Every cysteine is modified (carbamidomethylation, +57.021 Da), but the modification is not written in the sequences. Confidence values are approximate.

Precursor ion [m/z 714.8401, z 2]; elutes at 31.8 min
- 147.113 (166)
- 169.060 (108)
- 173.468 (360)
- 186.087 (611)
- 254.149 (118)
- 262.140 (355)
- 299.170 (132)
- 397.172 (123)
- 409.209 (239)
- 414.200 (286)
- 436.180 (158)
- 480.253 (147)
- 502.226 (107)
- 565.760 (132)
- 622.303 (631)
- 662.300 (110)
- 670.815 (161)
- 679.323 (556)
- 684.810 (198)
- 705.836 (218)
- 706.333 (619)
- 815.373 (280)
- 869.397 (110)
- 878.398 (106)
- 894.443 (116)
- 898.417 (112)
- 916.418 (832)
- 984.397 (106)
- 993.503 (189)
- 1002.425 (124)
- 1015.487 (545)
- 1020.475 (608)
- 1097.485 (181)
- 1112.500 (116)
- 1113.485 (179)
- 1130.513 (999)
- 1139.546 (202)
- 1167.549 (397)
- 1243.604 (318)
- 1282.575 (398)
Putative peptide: ANLDVTNQAAFDK with a sodium ion in place of a proton (+21.982 Da) (unlocalised) (confidence 90%)
Neutral mass: 1427.666 Da
Annotated peaks:
ion	m/z
y1+	147.113
b2-NH3+	169.060
b2+	186.087
y2+	262.140
b3+	299.170
y3+	409.209
b4+	436.180
y4+	480.253
y10++	565.760
y11++	622.303
y12-NH3++	670.815
y12++	679.323
precursor-H2O++	705.836
precursor-NH3++	706.333
b8+	878.398
y8+	894.443
y9+	993.503
b10+	1020.475
y10-H2O+	1112.500
y10-NH3+	1113.485
y10+	1130.513
a11+	1139.546
b11+	1167.549
y11+	1243.604
b12+	1282.575

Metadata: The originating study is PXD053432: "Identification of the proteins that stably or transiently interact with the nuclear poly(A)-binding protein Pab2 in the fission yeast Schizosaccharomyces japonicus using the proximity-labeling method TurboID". The sample comes from Schizosaccharomyces japonicus. Cells lysed in RIPA buffer; biotinylated proteins captured on streptavidin beads, trypsin-digested, desalted on SOLAµ plates; label-free nanoLC-MS/MS (Easy-nLC 1200, 60-min C18 gradient) on Orbitrap Fusion; MaxQuant search. Sample conditions: material: vegetative cells; genotype: Pab2-TurboID fusion; treatment: bait: Pab2-TurboID proximity labeling; extract: streptavidin enrichment of biotinylated proteins. The peptides result from digestion with trypsin. For these measurements the instrument was Orbitrap Fusion and fragmentation was done by HCD.